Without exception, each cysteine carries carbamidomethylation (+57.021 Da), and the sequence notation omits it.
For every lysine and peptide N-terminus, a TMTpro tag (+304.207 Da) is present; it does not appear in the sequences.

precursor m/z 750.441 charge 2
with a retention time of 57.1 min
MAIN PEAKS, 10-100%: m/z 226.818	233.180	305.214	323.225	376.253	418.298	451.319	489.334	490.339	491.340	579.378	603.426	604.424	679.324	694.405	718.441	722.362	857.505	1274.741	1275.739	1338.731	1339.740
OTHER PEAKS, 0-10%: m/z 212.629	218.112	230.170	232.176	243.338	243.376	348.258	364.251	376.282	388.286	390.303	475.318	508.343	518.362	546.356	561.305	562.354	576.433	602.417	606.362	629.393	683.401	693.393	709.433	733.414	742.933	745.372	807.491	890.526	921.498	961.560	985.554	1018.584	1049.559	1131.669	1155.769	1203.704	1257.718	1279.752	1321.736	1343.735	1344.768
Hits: {"LGAM(ox)LDQK": "very strong, 99%"}
Chemical formula: C53[13C]14H116N12[15N]4O19S
Calculated mass: 1498.8674 Da
Intensity explained: 38%
Bonds covered: 7 of 7
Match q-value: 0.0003
Ions assigned: [(451.32, "y(1)"), (579.38, "y(2)"), (694.41, "y(3)"), (807.49, "y(4)"), (418.30, "b(1)"), (475.32, "b(2)"), (546.36, "b(3)"), (693.39, "b(4)"), (921.50, "b(6)"), (1049.56, "b(7)"), (562.35, "y(2)-NH3"), (890.53, "y(5)-CH4SO"), (961.56, "y(6)-CH4SO"), (1018.58, "y(7)-CH4SO"), (629.39, "b(4)-CH4SO"), (857.51, "b(6)-CH4SO"), (390.30, "a(1)"), (518.36, "a(3)"), (718.44, "prec-CH4SO^2"), (305.21, "tag ion")]

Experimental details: Proteolytic enzyme: trypsin. Instrument | Orbitrap Fusion Lumos.